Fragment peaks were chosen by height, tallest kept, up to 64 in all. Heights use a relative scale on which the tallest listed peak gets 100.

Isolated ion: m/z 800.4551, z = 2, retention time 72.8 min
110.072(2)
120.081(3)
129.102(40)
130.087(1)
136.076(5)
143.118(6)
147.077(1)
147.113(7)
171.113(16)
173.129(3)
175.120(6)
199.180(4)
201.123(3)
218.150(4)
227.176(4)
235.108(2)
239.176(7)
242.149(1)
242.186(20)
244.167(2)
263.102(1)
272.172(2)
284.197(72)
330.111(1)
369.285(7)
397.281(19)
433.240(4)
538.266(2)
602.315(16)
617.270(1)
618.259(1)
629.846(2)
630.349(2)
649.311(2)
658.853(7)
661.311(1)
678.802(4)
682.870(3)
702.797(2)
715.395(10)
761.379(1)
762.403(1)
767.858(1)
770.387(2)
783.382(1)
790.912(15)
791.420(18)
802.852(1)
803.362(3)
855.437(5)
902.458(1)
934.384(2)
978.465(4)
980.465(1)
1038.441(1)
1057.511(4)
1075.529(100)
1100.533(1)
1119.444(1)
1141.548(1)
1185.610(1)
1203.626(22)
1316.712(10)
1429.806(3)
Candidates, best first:
* AVIIKPSELSENTAK [confident, 99%]
Calculated mass: 1598.8879 Da | Precursor mass error: +4.8 ppm | Cleavages seen: 10 of 14 | Order taken from the database: A1-V2, S7-E8, S10-E11, N12-T13
Identified fragments:
129.102  y1-H2O
130.087  y1-NH3
143.118  a2
147.113  y1
171.113  b2
199.180  internal II-CO
201.123  y2-NH3
218.150  y2
227.176  internal II
242.186  internal IK
284.197  b3
369.285  a4
397.281  b4
433.240  y4
538.266  y10 2+
602.315  y11 2+
649.311  y6
658.853  y12 2+
682.870  b13-H2O 2+
715.395  y13 2+
762.403  y7
978.465  y9
1057.511  y10-H2O
1075.529  y10
1185.610  y11-H2O
1203.626  y11
1316.712  y12
1429.806  y13

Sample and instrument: Taxon: Homo sapiens. Dissociation method: HCD.